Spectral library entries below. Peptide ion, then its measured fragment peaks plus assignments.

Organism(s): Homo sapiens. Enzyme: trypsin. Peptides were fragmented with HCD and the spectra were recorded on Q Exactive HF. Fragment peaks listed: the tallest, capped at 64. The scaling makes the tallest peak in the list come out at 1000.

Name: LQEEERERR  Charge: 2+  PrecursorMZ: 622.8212
x = 86.097 | rel_int = 32 | ann = immonium L/I
x = 112.087 | rel_int = 43 | ann = immonium R-NH3
x = 115.087 | rel_int = 14
x = 129.103 | rel_int = 13
x = 130.097 | rel_int = 13
x = 131.118 | rel_int = 15
x = 155.697 | rel_int = 32
x = 155.713 | rel_int = 23
x = 155.823 | rel_int = 15
x = 157.109 | rel_int = 79 | ann = y(1)-H2O+
x = 158.093 | rel_int = 18 | ann = y(1)-NH3+
x = 175.119 | rel_int = 667 | ann = y(1)+
x = 242.151 | rel_int = 36 | ann = b(2)+
x = 289.163 | rel_int = 72
x = 303.237 | rel_int = 15
x = 308.686 | rel_int = 45 | ann = y(4)++
x = 313.208 | rel_int = 17 | ann = y(2)-H2O+
x = 314.193 | rel_int = 16 | ann = y(2)-NH3+
x = 331.220 | rel_int = 71 | ann = y(2)+
x = 361.183 | rel_int = 17
x = 364.697 | rel_int = 16 | ann = y(5)-NH3++
x = 373.207 | rel_int = 68 | ann = y(5)++
x = 429.218 | rel_int = 21 | ann = y(6)-NH3++
x = 437.731 | rel_int = 61 | ann = y(6)++
x = 442.251 | rel_int = 16 | ann = y(3)-H2O+
x = 460.262 | rel_int = 16 | ann = y(3)+
x = 494.259 | rel_int = 39
x = 527.759 | rel_int = 14
x = 535.263 | rel_int = 17
x = 535.766 | rel_int = 47 | ann = b(8)++
x = 543.774 | rel_int = 35
x = 544.274 | rel_int = 45
x = 544.771 | rel_int = 336
x = 575.283 | rel_int = 16
x = 579.289 | rel_int = 44
x = 583.800 | rel_int = 68
x = 584.794 | rel_int = 26
x = 591.812 | rel_int = 31
x = 592.311 | rel_int = 41
x = 592.805 | rel_int = 448
x = 595.792 | rel_int = 16
x = 596.289 | rel_int = 19
x = 596.791 | rel_int = 26
x = 600.313 | rel_int = 18
x = 600.815 | rel_int = 50
x = 601.811 | rel_int = 179
x = 604.307 | rel_int = 58
x = 604.807 | rel_int = 83
x = 605.306 | rel_int = 129
x = 612.819 | rel_int = 64
x = 613.316 | rel_int = 212
x = 613.817 | rel_int = 665 | ann = p-H2O++
x = 614.311 | rel_int = 1000 | ann = p-NH3++
x = 785.378 | rel_int = 31 | ann = b(6)+
x = 815.401 | rel_int = 34
x = 886.426 | rel_int = 27 | ann = a(7)+
x = 914.420 | rel_int = 74 | ann = b(7)+
x = 931.447 | rel_int = 15
x = 954.489 | rel_int = 26
x = 1028.503 | rel_int = 147
x = 1053.496 | rel_int = 16 | ann = b(8)-NH3+
x = 1054.517 | rel_int = 14
x = 1070.524 | rel_int = 231 | ann = b(8)+
x = 1088.533 | rel_int = 59
Confidence in the match: highly likely